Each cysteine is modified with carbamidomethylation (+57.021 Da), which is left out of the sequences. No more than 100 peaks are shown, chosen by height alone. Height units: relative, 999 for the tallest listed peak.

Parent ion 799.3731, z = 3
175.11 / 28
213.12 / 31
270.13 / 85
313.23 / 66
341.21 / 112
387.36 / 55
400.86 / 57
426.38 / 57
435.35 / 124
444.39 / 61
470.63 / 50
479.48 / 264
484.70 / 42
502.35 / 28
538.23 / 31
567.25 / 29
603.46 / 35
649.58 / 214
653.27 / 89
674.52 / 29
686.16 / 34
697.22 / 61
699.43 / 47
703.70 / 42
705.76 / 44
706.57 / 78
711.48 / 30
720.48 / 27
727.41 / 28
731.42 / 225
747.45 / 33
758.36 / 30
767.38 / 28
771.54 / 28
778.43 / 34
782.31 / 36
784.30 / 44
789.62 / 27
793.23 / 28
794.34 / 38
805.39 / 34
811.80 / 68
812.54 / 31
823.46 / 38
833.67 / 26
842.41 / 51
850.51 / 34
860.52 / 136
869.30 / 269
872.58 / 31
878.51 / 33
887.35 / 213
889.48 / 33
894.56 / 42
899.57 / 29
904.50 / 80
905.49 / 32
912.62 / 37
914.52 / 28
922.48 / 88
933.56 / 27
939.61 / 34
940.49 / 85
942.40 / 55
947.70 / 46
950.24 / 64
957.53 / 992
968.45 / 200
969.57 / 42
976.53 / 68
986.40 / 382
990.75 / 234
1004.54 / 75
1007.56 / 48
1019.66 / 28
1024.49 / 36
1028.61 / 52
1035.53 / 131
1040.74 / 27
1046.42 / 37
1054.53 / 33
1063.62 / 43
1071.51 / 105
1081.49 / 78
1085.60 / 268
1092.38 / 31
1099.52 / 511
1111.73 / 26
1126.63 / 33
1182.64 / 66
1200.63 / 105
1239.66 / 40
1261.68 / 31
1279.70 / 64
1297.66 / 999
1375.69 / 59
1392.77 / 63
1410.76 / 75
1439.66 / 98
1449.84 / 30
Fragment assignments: y1 +R 175.11, y3 +LV 387.36, y4 +D 502.35, y5 +T 603.46, y6 +A 674.52, y7 +G 731.42, y8 +E 860.52, y9 +P 957.53, y9²⁺ 479.48, y10 +A 1028.61, y11 +G 1085.60, y12 +D 1200.63, y13 +P 1297.66, y13²⁺ 649.58, y14 +I 1410.76, y17²⁺ +M[Oxidation]SV 872.58, b5 538.23, b6 +D 653.27, b8 +M[Oxidation]S 887.35, b9 +V 986.40, b10 +I 1099.52, b14 1439.66, b14²⁺ 720.48, y9-NH3 940.49, y12-H2O 1182.64, y13-H2O 1279.70, y14-H2O 1392.77, b7-H2O 782.31, b8-H2O 869.30, b8-H2O²⁺ 435.35, b9-H2O 968.45, b10-H2O 1081.49, a10 1071.51, b9-H2O isotope 969.57
Likeliest peptide: HGVDEDM[Oxidation]SVIPDGAPEGATDLVR
Reliability: firm
Formula: C99H158N28O39S; Theoretical neutral mass: 2395.0962 Da; Bond coverage: 16 of 22; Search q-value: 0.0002; Order taken from the database: H1-E5, M7-S8, L21-V22

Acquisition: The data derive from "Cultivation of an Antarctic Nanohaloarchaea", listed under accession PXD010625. The digesting enzyme was trypsin. Spectra from Orbitrap Fusion Lumos. Low-resolution MS/MS; allow 0.5 m/z on fragment masses.